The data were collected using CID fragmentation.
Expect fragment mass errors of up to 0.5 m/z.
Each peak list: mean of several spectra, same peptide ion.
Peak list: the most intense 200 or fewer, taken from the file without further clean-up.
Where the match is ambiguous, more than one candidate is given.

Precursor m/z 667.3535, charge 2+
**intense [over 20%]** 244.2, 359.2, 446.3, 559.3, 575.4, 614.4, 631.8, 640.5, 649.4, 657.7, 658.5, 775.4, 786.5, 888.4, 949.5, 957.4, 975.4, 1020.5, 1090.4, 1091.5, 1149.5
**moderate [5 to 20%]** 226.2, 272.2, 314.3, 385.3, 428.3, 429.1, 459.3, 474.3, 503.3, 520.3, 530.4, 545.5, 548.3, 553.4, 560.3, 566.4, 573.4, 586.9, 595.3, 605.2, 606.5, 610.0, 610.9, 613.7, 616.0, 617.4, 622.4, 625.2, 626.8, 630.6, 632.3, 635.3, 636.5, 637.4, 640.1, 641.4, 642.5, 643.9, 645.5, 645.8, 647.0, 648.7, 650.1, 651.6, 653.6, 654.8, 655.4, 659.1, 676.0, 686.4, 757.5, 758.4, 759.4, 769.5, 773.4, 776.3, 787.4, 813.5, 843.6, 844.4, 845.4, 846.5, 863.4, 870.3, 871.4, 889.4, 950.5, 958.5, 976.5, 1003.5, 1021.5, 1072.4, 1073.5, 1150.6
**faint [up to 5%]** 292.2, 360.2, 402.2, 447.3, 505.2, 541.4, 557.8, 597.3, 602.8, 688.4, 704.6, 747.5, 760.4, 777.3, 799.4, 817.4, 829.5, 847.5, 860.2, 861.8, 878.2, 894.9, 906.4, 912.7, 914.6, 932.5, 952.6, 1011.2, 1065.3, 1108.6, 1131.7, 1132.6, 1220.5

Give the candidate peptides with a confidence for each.
1. LAEAYQVLSDPK: high

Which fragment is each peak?
244.2 y2 | 359.2 y3 | 446.3 y4 | 559.3 y5 | 786.5 y7 | 949.5 y8 | 1020.5 y9 | 1149.5 y10 | 575.4 y10^2 | 314.3 b3 | 385.3 b4 | 548.3 b5 | 775.4 b7 | 888.4 b8 | 975.4 b9 | 1090.4 b10 | 226.2 y2-H2O | 429.1 y4-NH3 | 932.5 y8-NH3 | 1003.5 y9-NH3 | 566.4 y10-H2O^2 | 530.4 b5-H2O | 758.4 b7-NH3 | 957.4 b9-H2O | 1072.4 b10-H2O | 520.3 a5 | 360.2 y3 isotope | 447.3 y4 isotope | 560.3 y5 isotope | 776.3 b7 isotope | 787.4 y7 isotope | 889.4 b8 isotope | 950.5 y8 isotope | 976.5 b9 isotope | 1021.5 y9 isotope | 1091.5 b10 isotope | 1150.6 y10 isotope